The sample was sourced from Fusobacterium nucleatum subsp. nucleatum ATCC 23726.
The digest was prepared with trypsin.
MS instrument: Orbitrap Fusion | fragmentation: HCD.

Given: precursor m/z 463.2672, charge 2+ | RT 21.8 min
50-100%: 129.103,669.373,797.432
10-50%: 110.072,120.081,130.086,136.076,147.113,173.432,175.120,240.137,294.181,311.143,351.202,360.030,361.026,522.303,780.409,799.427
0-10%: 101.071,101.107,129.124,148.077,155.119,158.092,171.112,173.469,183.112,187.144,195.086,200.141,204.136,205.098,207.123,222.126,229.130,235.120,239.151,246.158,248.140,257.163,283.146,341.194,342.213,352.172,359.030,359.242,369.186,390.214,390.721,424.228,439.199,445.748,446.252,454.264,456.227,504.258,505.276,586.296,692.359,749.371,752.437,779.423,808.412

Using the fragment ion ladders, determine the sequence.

The precursor, m/z 463.2672 with charge state 2+, has neutral mass 924.520 Da.

y series read C-terminus first; origin at water plus a proton (19.018):
y1 175.120: +156.102 = R
y2 246.158: +71.038 = A
y3 359.242: +113.084 = L/I
y4 522.303: +163.061 = Y
y5 669.373: +147.070 = F
y6 797.432: +128.059 = Q
Gap from the last y ion to MH+: 128.10 = K

The peptide KQFYLAR is the match, with a theoretical mass of 924.518 Da. These steps cannot tell L from I.

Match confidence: very strong
Ions assigned: 101.07: Q immonium, 101.11: a1+, 120.08: F immonium, 136.08: Y immonium, 158.09: y1-NH3+, 175.12: y1+, 229.13: y2-NH3+, 239.15: b2-H2O+, 240.14: b2-NH3+, 246.16: y2+, 257.16: b2+, 283.15: int(FY-CO), 311.14: int(FY), 342.21: y3-NH3+, 359.24: y3+, 424.23: int(FYL), 439.20: int(QFY), 454.26: p-H2O++, 505.28: y4-NH3+, 522.30: y4+, 669.37: y5+, 780.41: y6-NH3+, 797.43: y6+